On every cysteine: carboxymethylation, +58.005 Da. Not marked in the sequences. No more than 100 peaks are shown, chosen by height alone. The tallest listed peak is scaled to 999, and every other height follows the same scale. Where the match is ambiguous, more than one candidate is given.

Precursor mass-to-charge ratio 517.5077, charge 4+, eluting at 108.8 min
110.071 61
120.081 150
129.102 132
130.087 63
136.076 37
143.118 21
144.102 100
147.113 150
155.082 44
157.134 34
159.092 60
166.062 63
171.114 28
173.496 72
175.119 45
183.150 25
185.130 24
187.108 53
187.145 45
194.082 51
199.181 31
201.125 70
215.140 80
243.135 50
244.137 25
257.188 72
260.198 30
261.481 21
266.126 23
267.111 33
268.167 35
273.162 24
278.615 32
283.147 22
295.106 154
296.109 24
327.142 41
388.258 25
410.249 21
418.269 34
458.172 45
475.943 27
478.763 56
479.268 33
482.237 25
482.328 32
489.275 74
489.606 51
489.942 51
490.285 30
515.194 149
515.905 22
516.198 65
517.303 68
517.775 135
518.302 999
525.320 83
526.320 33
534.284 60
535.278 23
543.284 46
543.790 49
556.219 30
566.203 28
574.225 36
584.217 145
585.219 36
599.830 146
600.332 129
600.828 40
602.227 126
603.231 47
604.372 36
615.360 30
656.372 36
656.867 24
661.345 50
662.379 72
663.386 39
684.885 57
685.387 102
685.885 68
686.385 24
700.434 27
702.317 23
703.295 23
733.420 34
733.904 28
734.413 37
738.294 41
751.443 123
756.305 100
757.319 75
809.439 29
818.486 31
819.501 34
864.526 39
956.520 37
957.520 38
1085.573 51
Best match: [Formyl]-HEYGSPGILEFFHHQLK, probability 70%
Marked peaks: immonium H = 110.071 | immonium F = 120.081 | y1-H2O = 129.102 | y1-NH3 = 130.087 | immonium Y = 136.076 | int GI-CO = 143.118 | y1 = 147.113 | int PG = 155.082 | b1 = 166.062 | int GI = 171.114 | int LE-CO = 215.140 | int LE = 243.135 | y2 = 260.198 | int HQ = 266.126 | a2 = 267.111 | int PGI = 268.167 | b2 = 295.106 | b2 iso1 = 296.109 | y3 = 388.258 | b3 = 458.172 | y7 2+ = 478.763 | y7 2+ iso1 = 479.268 | y12 3+ = 489.275 | y12 3+ iso1 = 489.606 | y12 3+ iso2 = 489.942 | b4 = 515.194 | b4 iso1 = 516.198 | y4 = 525.320 | y4 iso1 = 526.320 | y8-H2O 2+ = 534.284 | y8 2+ = 543.284 | y8 2+ iso1 = 543.790 | b5-H2O = 584.217 | b5-H2O iso1 = 585.219 | y9 2+ = 599.830 | y9 2+ iso1 = 600.332 | y9 2+ iso2 = 600.828 | b5 = 602.227 | b5 iso1 = 603.231 | y10 2+ = 656.372 | y5 = 662.379 | y5 iso1 = 663.386 | y11 2+ = 684.885 | y12 2+ = 733.420 | b7-H2O = 738.294 | b7 = 756.305 | y6 = 809.439 | y7 = 956.520 | y7 iso1 = 957.520 | y8 = 1085.573

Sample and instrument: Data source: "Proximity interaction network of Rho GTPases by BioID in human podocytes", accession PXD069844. Sample: Homo sapiens. Recorded for this sample: material: immortalized podocytes, streptavidin pulldown; treatment: BioID bait Rac1; genotype: nucleotide-free mutant. Proteins were cut into peptides with trypsin. Recorded on Orbitrap Fusion.